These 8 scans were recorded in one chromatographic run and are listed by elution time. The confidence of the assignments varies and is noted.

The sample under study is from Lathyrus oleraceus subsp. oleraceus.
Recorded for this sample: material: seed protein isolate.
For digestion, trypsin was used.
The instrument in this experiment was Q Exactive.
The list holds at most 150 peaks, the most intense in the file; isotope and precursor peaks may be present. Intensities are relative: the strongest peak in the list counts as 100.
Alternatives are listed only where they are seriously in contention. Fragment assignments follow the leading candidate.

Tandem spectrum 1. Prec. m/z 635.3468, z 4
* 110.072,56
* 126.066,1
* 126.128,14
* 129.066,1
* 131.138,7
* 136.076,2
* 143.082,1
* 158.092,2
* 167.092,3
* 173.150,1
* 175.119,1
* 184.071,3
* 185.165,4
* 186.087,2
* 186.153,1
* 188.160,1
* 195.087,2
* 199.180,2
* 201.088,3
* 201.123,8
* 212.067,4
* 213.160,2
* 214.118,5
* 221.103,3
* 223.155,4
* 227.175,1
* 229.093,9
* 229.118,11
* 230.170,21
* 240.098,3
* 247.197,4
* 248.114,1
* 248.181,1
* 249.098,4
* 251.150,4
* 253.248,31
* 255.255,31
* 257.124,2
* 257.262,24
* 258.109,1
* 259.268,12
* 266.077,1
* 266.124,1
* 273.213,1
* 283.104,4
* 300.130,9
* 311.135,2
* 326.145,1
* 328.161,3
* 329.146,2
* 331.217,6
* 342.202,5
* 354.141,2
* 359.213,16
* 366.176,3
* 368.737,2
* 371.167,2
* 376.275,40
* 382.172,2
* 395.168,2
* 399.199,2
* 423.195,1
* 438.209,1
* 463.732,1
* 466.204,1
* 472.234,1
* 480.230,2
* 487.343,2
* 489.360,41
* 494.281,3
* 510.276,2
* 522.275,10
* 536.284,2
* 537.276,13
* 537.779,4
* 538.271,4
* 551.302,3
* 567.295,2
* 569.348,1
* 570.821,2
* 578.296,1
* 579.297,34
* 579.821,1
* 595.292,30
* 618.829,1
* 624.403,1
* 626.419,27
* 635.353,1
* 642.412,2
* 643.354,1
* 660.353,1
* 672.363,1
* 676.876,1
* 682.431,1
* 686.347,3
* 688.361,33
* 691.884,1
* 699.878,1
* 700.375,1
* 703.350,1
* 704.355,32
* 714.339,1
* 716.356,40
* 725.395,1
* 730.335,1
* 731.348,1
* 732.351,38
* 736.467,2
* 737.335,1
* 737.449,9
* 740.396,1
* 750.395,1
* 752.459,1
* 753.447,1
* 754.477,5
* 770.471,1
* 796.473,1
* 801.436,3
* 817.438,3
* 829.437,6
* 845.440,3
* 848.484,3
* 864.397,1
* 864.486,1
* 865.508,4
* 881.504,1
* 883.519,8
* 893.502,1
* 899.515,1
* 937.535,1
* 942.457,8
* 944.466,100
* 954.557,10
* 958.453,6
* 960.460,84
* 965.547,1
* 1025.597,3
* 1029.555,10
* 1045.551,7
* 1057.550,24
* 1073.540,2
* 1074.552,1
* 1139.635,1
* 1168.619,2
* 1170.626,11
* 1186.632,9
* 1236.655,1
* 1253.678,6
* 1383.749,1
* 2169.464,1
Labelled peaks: 110.072 = immonium H | 126.128 = tag reporter | 131.138 = tag reporter | 136.076 = immonium Y | 143.082 = AA internal | 158.092 = NA-CO internal | 185.165 = LV-CO internal | 186.087 = NA internal | 199.180 = IL-CO internal | 201.088 = AE internal | 201.123 = ID-CO internal | 213.160 = LV internal | 214.118 = VN internal | 223.155 = HL-CO internal | 227.175 = IL internal | 229.093 = NN internal | 229.118 = ID internal | 230.170 = intact tag | 240.098 = EQ-H2O internal | 251.150 = HL internal | 257.124 = NAA internal | 258.109 = EQ internal | 266.124 = QH internal | 300.130 = NNA internal | 311.135 = AEQ-H2O internal | 328.161 = VNN internal | 329.146 = AEQ internal | 331.217 = a1 | 342.202 = IDI internal | 359.213 = b1 | 371.167 = NNAA internal | 376.275 = y1 | 382.172 = H(ox)ID internal | 395.168 = EQH internal | 399.199 = VNNA internal | 466.204 = AEQH internal | 489.360 = y2 | 494.281 = a2 | 522.275 = b2 | 537.276 = b7^2 | 537.779 = b7^2 13C | 551.302 = a3 | 579.297 = b3 | 618.829 = y9-NH3^2 | 626.419 = y3 | 643.354 = b9^2 | 676.876 = y10^2 | 700.375 = b10^2 | 704.355 = a4 | 714.339 = b4-H2O | 732.351 = b4 | 736.467 = y4-H2O | 737.449 = y4-NH3 | 754.477 = y4 | 817.438 = a5 | 845.440 = b5 | 865.508 = y5-H2O | 883.519 = y5 | 937.535 = y6-NH3 | 942.457 = b6-H2O | 954.557 = y6 | 960.460 = b6 | 1025.597 = y7 | 1045.551 = a7 | 1073.540 = b7 | 1074.552 = b7 13C | 1139.635 = y8 | 1168.619 = b8-H2O | 1186.632 = b8 | 1236.655 = y9-NH3 | 1253.678 = y9
Ranking: {"(tmt)-EYGH(ox)IDILVNNAAEQHLK(tmt)": "likely, 65%"}

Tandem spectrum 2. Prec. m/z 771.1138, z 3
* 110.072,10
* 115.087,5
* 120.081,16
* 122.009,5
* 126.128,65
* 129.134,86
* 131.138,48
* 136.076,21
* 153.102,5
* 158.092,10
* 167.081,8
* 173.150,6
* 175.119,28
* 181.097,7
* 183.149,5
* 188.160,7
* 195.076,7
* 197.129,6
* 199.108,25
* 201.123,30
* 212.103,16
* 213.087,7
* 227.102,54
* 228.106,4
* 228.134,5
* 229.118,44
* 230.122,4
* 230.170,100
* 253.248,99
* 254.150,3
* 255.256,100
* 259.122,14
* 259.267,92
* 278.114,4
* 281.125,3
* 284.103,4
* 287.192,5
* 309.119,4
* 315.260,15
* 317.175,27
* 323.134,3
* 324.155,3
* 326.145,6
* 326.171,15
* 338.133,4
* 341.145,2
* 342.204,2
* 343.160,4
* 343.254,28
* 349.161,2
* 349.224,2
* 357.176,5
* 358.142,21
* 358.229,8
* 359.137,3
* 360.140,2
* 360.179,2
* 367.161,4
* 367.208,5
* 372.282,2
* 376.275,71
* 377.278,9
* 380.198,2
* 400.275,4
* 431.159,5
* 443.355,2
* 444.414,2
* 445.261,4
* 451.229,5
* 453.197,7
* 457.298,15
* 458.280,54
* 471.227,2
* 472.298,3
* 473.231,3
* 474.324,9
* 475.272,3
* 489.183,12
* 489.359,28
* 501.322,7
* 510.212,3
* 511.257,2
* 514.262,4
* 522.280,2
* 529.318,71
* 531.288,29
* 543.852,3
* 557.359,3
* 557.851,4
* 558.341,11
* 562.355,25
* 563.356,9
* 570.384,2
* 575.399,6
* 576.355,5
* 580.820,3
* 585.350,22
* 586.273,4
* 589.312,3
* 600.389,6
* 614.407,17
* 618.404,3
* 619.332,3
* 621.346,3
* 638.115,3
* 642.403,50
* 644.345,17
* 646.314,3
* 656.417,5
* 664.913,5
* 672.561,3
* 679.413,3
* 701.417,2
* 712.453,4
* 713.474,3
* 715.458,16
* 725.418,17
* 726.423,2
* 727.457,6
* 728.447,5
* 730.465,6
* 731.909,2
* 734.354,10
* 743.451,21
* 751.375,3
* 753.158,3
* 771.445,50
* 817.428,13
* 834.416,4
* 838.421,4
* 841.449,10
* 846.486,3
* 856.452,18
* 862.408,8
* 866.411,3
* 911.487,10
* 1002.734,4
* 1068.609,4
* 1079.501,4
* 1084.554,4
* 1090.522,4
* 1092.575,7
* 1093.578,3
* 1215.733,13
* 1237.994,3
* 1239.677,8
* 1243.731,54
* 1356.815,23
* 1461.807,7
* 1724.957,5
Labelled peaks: 126.128 = tag reporter | 129.134 = tag reporter | 131.138 = tag reporter | 158.092 = y1-NH3 | 175.119 = y1 | 230.170 = intact tag | 287.192 = b1 | 372.282 = a2 | 400.275 = b2 | 501.322 = a3 | 514.262 = y4-NH3 | 529.318 = b3 | 531.288 = y4 | 557.851 = b6^2 | 644.345 = b4 | 646.314 = y5 | 728.447 = b9^2 | 856.452 = y7 | 1068.609 = y9 | 1215.733 = a7 | 1243.731 = b7 | 1356.815 = b8
Ranking: {"(tmt)-GLEDK(tmt)IELVPIDLQDR": "near certain, 99%"}

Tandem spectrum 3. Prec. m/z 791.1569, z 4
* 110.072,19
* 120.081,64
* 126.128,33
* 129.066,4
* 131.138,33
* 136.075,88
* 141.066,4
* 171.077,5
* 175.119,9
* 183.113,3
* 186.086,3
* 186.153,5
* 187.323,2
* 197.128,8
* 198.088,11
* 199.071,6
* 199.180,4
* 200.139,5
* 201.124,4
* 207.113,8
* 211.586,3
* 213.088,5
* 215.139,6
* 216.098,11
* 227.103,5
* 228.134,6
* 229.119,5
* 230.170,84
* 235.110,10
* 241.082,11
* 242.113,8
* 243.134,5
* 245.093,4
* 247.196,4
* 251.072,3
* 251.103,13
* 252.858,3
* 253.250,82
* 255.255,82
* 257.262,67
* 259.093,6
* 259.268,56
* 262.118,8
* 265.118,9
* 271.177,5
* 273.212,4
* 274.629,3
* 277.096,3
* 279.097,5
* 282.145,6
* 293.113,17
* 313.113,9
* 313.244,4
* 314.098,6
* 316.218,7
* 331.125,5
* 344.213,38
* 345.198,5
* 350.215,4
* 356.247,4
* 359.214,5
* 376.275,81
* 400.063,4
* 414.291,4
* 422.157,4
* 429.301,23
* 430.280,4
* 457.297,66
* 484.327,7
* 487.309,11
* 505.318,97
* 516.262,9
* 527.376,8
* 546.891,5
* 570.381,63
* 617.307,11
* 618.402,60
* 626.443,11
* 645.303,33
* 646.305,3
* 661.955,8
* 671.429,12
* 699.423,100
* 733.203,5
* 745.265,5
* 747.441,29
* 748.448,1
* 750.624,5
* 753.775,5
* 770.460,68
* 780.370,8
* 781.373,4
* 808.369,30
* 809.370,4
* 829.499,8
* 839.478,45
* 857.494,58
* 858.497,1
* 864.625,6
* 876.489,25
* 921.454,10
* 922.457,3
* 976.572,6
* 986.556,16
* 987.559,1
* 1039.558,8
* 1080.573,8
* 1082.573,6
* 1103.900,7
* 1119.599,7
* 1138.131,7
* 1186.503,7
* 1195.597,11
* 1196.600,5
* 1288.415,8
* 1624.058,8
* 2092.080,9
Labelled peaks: 110.072 = immonium H | 120.081 = immonium F | 126.128 = tag reporter | 131.138 = tag reporter | 136.075 = immonium Y | 175.119 = y1 | 230.170 = intact tag | 271.177 = y2-NH3 | 345.198 = b1 | 430.280 = y4 | 516.262 = b3 | 617.307 = a4 | 645.303 = b4 | 646.305 = b4 13C | 780.370 = a5 | 781.373 = a5 13C | 808.369 = b5 | 809.370 = b5 13C | 921.454 = b6 | 922.457 = b6 13C | 1080.573 = y10 | 1195.597 = y11 | 1196.600 = y11 13C
Ranking: {"(tmt)-N(deam)GNEYLINLIDSPGHVDFSSEVTAALR": "long shot, 35%", "(tmt)-NGN(deam)EYLINLIDSPGHVDFSSEVTAALR": "long shot, 15%"}
Same sequence; the site is what is uncertain.

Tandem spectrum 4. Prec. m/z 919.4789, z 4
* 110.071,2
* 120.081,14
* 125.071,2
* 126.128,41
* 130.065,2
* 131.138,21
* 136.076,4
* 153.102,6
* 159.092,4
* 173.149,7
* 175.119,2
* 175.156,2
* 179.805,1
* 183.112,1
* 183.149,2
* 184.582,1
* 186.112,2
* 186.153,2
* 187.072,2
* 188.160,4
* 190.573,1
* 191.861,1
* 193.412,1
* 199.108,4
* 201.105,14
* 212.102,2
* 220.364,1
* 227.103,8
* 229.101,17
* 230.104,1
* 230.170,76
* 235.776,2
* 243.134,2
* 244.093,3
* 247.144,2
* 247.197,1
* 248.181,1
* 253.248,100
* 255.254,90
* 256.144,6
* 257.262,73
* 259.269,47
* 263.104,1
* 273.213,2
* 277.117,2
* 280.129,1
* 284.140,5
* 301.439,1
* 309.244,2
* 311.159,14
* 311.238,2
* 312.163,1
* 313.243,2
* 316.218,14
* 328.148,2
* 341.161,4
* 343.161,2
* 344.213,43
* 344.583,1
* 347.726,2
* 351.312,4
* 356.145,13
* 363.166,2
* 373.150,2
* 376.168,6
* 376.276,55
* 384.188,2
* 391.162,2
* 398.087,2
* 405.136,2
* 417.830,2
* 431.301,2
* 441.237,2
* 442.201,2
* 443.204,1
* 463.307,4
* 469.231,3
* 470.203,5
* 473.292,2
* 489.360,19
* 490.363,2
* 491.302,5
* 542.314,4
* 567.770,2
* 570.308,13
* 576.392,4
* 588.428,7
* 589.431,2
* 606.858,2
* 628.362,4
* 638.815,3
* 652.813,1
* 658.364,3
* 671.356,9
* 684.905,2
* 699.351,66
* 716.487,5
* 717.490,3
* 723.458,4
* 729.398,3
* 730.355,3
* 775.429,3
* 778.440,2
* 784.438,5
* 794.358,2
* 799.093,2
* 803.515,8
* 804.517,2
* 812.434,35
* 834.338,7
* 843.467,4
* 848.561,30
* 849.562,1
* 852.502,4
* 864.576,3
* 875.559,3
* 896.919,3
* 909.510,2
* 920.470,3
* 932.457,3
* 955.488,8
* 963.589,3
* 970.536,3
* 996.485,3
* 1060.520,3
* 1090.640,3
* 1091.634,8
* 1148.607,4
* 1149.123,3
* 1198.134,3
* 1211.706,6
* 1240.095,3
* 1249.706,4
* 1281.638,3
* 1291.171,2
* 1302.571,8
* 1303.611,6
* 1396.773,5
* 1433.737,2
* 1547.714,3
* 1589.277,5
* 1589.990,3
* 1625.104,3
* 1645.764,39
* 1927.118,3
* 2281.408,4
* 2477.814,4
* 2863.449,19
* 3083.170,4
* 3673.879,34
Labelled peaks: 120.081 = immonium F | 126.128 = tag reporter | 131.138 = tag reporter | 159.092 = immonium W | 230.170 = intact tag | 244.093 = GAD internal | 316.218 = a1 | 341.161 = PWG internal | 343.161 = VGAD internal | 344.213 = b1 | 356.145 = PEE internal | 376.276 = y1 | 391.162 = GADF internal | 469.231 = PEEI internal | 473.292 = y2-H2O | 491.302 = y2 | 542.314 = a3 | 570.308 = b3 | 671.356 = a4 | 699.351 = b4 | 778.440 = y10^2 | 784.438 = a5 | 812.434 = b5 | 848.561 = y3 | 849.562 = y3 13C | 963.589 = y4 | 1211.706 = y6 | 1303.611 = b9 | 1645.764 = b13 | 2863.449 = y22
Ranking: {"(tmt)-NPEEIPWGEVGADFVVESTGVFTDK(tmt)DK(tmt), carrying a sodium ion in place of a proton (+21.982 Da) at an undetermined site": "very likely, 90%"}

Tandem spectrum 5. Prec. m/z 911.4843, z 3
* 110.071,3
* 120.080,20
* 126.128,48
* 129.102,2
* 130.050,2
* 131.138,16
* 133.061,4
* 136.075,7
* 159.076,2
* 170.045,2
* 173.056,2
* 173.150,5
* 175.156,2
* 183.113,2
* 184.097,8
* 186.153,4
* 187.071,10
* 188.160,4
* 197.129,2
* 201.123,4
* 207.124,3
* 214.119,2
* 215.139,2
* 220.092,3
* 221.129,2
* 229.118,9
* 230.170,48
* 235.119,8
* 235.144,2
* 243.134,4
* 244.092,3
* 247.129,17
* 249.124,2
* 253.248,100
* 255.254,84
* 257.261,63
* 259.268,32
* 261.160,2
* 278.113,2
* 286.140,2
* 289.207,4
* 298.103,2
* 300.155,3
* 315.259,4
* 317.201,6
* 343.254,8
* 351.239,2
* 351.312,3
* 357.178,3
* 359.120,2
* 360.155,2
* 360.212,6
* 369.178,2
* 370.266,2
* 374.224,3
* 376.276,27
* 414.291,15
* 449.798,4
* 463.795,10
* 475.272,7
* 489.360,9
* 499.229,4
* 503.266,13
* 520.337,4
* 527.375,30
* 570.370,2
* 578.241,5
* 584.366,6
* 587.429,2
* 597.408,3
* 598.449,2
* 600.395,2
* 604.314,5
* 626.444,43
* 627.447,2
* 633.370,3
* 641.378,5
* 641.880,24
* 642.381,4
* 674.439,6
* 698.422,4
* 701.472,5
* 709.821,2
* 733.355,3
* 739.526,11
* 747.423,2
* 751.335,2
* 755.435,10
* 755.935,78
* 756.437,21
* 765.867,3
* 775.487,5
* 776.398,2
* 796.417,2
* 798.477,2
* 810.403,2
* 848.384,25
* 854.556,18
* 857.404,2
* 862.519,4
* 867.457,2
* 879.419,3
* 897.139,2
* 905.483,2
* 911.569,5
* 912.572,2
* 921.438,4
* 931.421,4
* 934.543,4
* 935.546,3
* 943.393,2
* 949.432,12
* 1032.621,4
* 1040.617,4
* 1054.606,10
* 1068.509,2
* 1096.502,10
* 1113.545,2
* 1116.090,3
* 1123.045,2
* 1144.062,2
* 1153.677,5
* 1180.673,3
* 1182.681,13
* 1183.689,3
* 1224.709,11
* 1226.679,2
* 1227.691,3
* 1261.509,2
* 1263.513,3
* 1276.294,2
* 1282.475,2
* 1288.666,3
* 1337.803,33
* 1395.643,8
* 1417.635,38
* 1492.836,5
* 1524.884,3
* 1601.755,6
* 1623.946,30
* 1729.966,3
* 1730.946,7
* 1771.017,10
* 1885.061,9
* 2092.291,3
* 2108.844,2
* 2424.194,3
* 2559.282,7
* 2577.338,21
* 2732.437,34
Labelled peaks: none made
Ranking: none found

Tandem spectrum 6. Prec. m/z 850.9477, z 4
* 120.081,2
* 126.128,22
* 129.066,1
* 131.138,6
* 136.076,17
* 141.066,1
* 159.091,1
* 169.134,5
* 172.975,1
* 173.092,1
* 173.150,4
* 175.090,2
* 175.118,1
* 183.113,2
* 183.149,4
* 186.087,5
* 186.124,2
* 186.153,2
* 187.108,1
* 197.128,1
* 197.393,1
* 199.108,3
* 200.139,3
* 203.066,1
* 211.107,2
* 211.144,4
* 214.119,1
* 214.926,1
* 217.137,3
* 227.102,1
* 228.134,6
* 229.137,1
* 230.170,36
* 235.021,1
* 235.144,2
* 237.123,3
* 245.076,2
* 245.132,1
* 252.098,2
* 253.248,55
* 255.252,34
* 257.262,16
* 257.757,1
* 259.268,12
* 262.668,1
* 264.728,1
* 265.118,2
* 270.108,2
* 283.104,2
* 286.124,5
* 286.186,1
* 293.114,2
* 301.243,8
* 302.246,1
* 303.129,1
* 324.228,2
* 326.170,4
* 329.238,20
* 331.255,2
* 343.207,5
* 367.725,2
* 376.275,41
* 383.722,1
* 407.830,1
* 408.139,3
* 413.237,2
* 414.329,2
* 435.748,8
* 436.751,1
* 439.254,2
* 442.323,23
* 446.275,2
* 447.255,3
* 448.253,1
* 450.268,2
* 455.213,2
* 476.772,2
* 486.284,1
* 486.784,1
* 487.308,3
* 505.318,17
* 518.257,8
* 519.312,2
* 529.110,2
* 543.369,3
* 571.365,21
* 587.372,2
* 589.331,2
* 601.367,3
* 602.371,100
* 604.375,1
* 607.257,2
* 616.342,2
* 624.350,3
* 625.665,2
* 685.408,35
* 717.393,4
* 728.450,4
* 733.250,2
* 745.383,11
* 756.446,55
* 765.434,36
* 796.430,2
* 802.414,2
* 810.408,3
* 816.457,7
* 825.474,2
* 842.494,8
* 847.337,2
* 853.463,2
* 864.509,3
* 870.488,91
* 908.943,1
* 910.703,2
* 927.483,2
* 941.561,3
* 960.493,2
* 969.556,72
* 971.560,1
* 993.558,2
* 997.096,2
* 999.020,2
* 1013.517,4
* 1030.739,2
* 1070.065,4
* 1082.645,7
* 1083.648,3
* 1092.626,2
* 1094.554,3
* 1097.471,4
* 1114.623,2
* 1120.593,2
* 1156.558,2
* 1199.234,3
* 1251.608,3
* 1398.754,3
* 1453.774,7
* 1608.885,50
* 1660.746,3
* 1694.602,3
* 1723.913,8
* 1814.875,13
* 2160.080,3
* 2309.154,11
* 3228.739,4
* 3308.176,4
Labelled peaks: 126.128 = tag reporter | 131.138 = tag reporter | 136.076 = immonium Y | 173.092 = AT internal | 183.149 = PL-CO internal | 186.087 = NA internal | 186.124 = NV-CO internal | 199.108 = PE-CO internal | 200.139 = VQ-CO internal | 211.144 = PL internal | 214.119 = NV internal | 217.137 = IM-CO internal | 227.102 = PE internal | 228.134 = VQ internal | 229.137 = VQ internal 13C | 230.170 = intact tag | 237.123 = TY-CO internal | 245.076 = ED internal | 245.132 = IM internal | 265.118 = TY internal | 293.114 = YE internal | 301.243 = a1 | 302.246 = a1 13C | 324.228 = PLL internal | 326.170 = DPL internal | 329.238 = b1 | 376.275 = y1 | 408.139 = YED internal | 414.329 = a2 | 439.254 = DPLL internal | 442.323 = b2 | 455.213 = EDPL internal | 487.308 = y2-H2O | 505.318 = y2 | 518.257 = PLLGD(na) internal | 543.369 = a3 | 571.365 = b3 | 602.371 = y3 | 685.408 = b4 | 728.450 = a5 | 756.446 = b5 | 765.434 = y4 | 796.430 = y12-NH3^2 | 842.494 = a6 | 853.463 = b6-NH3 | 864.509 = y5 | 870.488 = b6 | 941.561 = a7 | 969.556 = b7 | 1082.645 = b8 | 1083.648 = b8 13C | 1094.554 = y17^2 | 1398.754 = y10 | 1608.885 = y12 | 1723.913 = y13
Ranking: {"(tmt)-VIENANVIMATYEDPLLGDVQVYPEK(tmt) plus a sodium ion in place of a proton (+21.982 Da), site not determined": "very likely, 90%"}

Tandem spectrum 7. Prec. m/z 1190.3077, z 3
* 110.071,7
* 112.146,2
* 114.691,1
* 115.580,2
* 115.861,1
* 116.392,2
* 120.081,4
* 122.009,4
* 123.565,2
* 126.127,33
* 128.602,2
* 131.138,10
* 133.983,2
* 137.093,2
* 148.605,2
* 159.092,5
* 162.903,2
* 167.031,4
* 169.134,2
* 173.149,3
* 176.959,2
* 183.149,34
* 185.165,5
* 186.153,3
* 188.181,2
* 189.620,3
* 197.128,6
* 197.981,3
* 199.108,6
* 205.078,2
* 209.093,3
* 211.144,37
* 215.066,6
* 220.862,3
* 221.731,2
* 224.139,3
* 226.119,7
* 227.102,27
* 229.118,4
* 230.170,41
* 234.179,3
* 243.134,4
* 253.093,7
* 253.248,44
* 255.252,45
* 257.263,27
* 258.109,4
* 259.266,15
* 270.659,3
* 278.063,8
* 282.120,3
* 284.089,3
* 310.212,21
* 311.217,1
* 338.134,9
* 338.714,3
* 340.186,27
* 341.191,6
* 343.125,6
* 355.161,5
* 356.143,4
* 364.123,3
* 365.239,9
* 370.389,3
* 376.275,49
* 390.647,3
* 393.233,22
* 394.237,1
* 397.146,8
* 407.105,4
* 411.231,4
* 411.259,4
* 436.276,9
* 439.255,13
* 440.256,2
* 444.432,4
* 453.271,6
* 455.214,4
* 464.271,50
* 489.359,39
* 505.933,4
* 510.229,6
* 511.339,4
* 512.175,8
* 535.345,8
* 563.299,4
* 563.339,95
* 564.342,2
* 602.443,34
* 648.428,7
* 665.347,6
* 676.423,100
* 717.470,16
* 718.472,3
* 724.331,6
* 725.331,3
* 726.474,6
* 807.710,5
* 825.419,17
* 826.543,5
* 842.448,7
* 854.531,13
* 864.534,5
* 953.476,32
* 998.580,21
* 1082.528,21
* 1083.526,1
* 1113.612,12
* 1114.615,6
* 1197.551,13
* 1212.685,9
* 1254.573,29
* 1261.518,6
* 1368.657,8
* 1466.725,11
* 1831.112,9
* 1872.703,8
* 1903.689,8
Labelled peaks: 110.071 = immonium H | 126.127 = tag reporter | 131.138 = tag reporter | 169.134 = VP-CO internal | 183.149 = PI-CO internal | 197.128 = VP internal | 199.108 = EP-CO internal | 209.093 = EP-H2O internal | 211.144 = PI internal | 227.102 = EP internal | 229.118 = VE internal | 230.170 = intact tag | 243.134 = EI internal | 253.093 = HD internal | 258.109 = QE internal | 278.063 = C[+45.9877]Q internal | 282.120 = GSH internal | 310.212 = LVP internal | 311.217 = LVP internal 13C | 338.134 = EPE-H2O internal | 340.186 = PEI internal | 341.191 = PEI internal 13C | 356.143 = EPE internal | 365.239 = a1 | 376.275 = y1 | 393.233 = b1 | 394.237 = b1 13C | 397.146 = DGSH internal | 407.105 = C[+45.9877]QE internal | 436.276 = a2 | 439.255 = PIVE internal | 440.256 = PIVE internal 13C | 453.271 = PEIL internal | 455.214 = VEPE internal | 464.271 = b2 | 489.359 = y2 | 535.345 = a3 | 563.339 = b3 | 564.342 = b3 13C | 602.443 = y3 | 648.428 = a4 | 665.347 = PIVEPE internal | 676.423 = b4 | 717.470 = y4 | 718.472 = y4 13C | 825.419 = b5 | 854.531 = y5 | 953.476 = b6 | 998.580 = y7 | 1082.528 = b7 | 1083.526 = b7 13C | 1113.612 = y8 | 1114.615 = y8 13C | 1197.551 = b8 | 1212.685 = y9 | 1254.573 = b9 | 1466.725 = b11
Ranking: {"[+229.1629]-YAVIC[+45.9877]QEN[+0.9840]GLVPIVEPEILVDGSHDILK[+229.1629]": "very likely, 90%"}

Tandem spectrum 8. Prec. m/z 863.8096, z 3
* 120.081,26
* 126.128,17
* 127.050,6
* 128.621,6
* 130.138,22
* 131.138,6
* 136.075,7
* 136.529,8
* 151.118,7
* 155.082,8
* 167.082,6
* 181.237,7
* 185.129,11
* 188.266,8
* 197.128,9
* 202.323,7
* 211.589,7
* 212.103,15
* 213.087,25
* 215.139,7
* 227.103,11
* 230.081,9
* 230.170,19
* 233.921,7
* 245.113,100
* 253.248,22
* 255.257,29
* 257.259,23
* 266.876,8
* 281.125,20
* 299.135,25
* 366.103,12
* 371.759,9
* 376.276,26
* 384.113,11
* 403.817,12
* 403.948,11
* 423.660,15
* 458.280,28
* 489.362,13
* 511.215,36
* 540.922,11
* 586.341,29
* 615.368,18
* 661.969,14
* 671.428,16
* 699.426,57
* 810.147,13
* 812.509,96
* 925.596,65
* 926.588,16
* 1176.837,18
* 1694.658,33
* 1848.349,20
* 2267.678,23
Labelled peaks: 126.128 = tag reporter | 130.138 = tag reporter | 131.138 = tag reporter | 212.103 = PGG internal | 227.103 = y2-H2O | 230.170 = intact tag | 245.113 = y2 | 299.135 = PGGS internal | 458.280 = b2 | 511.215 = PGGSPD internal | 586.341 = b3 | 671.428 = a4 | 699.426 = b4 | 812.509 = b5 | 925.596 = b6
Ranking: {"(tmt)-LDQILLNGNNIAILVPGGSPDPE isolated at M+1": "likely, 70%", "(tmt)-LDQILLN(deam)GNNIAILVPGGSPDPE": "long shot, 10%"}
Either deamidation, or the instrument picked a heavier isotope.